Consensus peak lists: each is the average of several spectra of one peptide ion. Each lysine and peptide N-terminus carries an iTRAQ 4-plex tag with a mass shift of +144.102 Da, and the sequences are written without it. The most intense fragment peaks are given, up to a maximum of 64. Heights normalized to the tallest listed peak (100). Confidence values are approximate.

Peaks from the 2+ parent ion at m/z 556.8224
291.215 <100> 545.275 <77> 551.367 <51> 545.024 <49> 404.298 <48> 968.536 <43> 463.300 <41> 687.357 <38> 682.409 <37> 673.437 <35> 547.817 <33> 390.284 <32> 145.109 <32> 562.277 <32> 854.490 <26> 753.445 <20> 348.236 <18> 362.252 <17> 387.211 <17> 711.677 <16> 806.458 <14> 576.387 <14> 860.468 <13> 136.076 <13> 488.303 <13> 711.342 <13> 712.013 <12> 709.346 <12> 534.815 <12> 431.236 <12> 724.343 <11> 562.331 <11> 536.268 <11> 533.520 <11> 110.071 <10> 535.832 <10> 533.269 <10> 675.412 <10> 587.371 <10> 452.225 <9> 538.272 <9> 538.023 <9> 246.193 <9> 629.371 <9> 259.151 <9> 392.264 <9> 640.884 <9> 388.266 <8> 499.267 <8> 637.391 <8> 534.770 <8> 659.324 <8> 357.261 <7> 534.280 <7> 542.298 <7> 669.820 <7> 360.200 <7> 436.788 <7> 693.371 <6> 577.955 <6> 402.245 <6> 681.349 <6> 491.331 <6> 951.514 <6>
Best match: NTAMFLK 0.99
Share of listed intensity explained: 37%; Bonds covered: 6 of 6; Stretches of unproven order: none
Marked peaks: 291.22: y1; 551.37: y3; 404.30: y2; 682.41: y4; 547.82: precursor-H2O 2+; 145.11: intact tag; 562.28: b4; 854.49: y6; 753.45: y5; 709.35: b5; 431.24: b3; 259.15: b1; 534.28: a4; 360.20: b2; 681.35: a5

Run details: The sample comes from Plasmodium falciparum. The peptide ions were fragmented by HCD.